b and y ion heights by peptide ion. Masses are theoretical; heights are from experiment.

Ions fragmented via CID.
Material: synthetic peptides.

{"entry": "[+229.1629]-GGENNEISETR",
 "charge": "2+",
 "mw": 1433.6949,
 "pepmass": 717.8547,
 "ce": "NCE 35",
 "peak_list": {"276.17": [69, "y2"], "287.19": [7, "b1"], "344.21": [8, "b2"], "405.21": [2, "y3"], "473.26": [26, "b3"], "492.24": [12, "y4"], "587.30": [19, "b4"], "605.33": [52, "y5"], "701.34": [30, "b5"], "734.37": [7, "y6"], "830.38": [100, "b6"], "848.41": [10, "y7"], "943.47": [52, "b7"], "962.45": [28, "y8"], "1030.50": [22, "b8"], "1091.50": [4, "y9"], "1148.52": [9, "y10"], "1159.54": [81, "b9"], "1260.59": [19, "b10"]}}

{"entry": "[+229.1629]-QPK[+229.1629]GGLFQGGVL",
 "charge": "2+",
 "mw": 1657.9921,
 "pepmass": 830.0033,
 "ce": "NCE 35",
 "peak_list": {"358.23": [17, "b1"], "455.28": [2, "b2"], "473.27": [1, "y5"], "520.34": [8, "b6²⁺"], "593.87": [15, "b7²⁺"], "602.87": [4, "y10²⁺"], "620.34": [1, "y6"], "651.39": [5, "y11²⁺"], "657.90": [51, "b8²⁺"], "686.41": [23, "b9²⁺"], "714.92": [100, "b10²⁺"], "764.46": [88, "b11²⁺"], "812.54": [6, "b3"], "869.56": [2, "b4"], "926.58": [2, "b5"], "1039.67": [6, "b6"], "1186.73": [6, "b7"], "1301.78": [29, "y11"], "1314.79": [1, "b8"]}}

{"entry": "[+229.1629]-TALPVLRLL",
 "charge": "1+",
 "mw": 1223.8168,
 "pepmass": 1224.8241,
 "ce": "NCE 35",
 "peak_list": {"401.29": [5, "y3"], "402.26": [32, "b2"], "514.37": [6, "y4"], "515.34": [99, "b3"], "612.39": [11, "b4"], "710.49": [28, "y6"], "711.46": [55, "b5"], "823.58": [20, "y7"], "824.54": [44, "b6"], "894.61": [18, "y8"], "980.65": [100, "b7"], "1093.73": [48, "b8"]}}